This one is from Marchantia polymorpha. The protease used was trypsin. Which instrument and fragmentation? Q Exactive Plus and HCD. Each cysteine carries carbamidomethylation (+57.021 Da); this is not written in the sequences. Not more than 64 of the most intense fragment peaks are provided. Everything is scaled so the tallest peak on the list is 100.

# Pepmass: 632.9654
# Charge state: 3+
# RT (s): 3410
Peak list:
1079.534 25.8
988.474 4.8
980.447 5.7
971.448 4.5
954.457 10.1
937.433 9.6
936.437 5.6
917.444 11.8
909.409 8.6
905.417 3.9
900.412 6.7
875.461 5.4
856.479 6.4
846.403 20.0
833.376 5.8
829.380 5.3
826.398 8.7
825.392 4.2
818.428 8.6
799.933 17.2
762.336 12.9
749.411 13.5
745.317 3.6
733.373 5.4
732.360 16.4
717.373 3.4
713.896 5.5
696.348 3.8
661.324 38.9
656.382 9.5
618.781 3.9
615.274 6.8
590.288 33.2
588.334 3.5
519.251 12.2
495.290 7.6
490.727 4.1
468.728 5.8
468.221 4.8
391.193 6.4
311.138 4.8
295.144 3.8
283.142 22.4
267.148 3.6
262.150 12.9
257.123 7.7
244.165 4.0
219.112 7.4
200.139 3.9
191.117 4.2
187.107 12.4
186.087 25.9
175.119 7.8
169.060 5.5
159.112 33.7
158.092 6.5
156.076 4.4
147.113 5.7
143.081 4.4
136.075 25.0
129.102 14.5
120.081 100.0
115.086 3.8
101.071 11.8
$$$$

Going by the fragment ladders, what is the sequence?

Neutral mass 1895.874 Da (precursor m/z 632.9654, 3+).

The y ladder begins at 19.018 (water plus a proton) and is read from the C-terminus:
y1 175.119: +156.101 = R
y2 262.150: +87.031 = S
y3 391.193: +129.043 = E
y4 519.251: +128.058 = Q
y5 590.288: +71.037 = A
y6 661.324: +71.036 = A
y7 732.360: +71.036 = A
y8 846.403: +114.043 = N
y9 917.444: +71.041 = A
y10 988.474: +71.030 = A
Step from the last y ion to MH+: 908.41 = an unread stretch

b series | from N-terminus | start H+ (1.007):
b(n) 615.274: +614.267 = an unread stretch
b(n) 762.336: +147.062 = F
b(n) 909.409: +147.073 = F
b(n) 980.447: +71.038 = A

Sequence with mass gaps: [gap 614.267]FFAANAAAQESR.

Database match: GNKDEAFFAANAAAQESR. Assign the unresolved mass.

614.267 Da is GNKDEA, whose residues add up to 614.266.
Total: 1895.876 Da calculated, 1895.874 Da from the precursor.

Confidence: confident
Annotated peaks:
ion	m/z
imm. F	120.081
y6	661.324
y5	590.288
int AN	186.087
b3-NH3	283.142
y8	846.403
y7	732.360
y2	262.150
b7	762.336
y4	519.251
y9	917.444
imm. Q	101.071
b8	909.409
y1	175.119
int AAN	257.123
int AF	219.112
b6	615.274
y9-NH3	900.412
y1-NH3	158.092
y3	391.193
b9	980.447
y8-NH3	829.380
y10	988.474
y10-NH3	971.448
int AA	143.081
int AF-CO	191.117
b9++	490.727
b12++	618.781
int AA-CO	115.086
int FF	295.144
int FF-CO	267.148
b7-NH3	745.317